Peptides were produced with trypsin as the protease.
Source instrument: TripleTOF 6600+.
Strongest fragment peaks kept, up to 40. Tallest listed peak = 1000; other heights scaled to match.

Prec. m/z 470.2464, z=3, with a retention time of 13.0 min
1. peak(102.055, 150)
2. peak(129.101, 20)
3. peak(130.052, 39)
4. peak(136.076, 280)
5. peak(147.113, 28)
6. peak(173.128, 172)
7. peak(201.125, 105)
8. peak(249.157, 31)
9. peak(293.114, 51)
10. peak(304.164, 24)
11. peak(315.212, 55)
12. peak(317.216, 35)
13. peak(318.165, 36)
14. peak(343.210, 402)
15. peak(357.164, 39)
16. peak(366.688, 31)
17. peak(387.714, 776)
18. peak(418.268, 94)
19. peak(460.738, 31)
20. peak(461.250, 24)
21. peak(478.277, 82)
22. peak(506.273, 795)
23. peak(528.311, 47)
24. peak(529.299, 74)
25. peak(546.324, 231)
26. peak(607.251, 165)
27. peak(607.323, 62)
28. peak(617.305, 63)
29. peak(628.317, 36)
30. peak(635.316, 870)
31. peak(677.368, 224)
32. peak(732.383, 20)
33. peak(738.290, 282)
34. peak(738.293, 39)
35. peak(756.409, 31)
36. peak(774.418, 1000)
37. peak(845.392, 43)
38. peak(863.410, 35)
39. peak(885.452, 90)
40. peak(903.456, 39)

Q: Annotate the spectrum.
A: y1 (147.113) | y3 (317.216) | y4 (418.268) | y5 (546.324) | y6 (677.368) | y7 (774.418) | y7++ (387.714) | y8 (903.456) | b3 (343.210) | b4 (506.273) | b5 (635.316) | b5++ (318.165) | b6++ (366.688) | b7 (863.410) | y1-H2O (129.101) | y4-NH3++ (201.125) | y5-H2O (528.311) | y5-NH3 (529.299) | y7-H2O (756.409) | y8-H2O (885.452) | b5-H2O (617.305) | b7-H2O (845.392) | a3 (315.212) | a4 (478.277) | a5 (607.323) | internal YE (293.114) | internal PMQTGL (628.317) | imm E (102.055) | imm Y (136.076)

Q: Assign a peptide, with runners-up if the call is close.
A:
- RSVYEPMQTGLK	very high, 99%

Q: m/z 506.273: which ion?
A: m/z 506.273 is identified as b4, representing the first 4 residues (RSVY), charge 1+.

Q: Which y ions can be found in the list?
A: y1, y3, y4, y5, y6, y7 and y8.

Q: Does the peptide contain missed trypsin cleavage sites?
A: Total missed: 1 (after R1).

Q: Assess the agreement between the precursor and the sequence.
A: -0.5 ppm, based on a calculated m/z of 470.2466.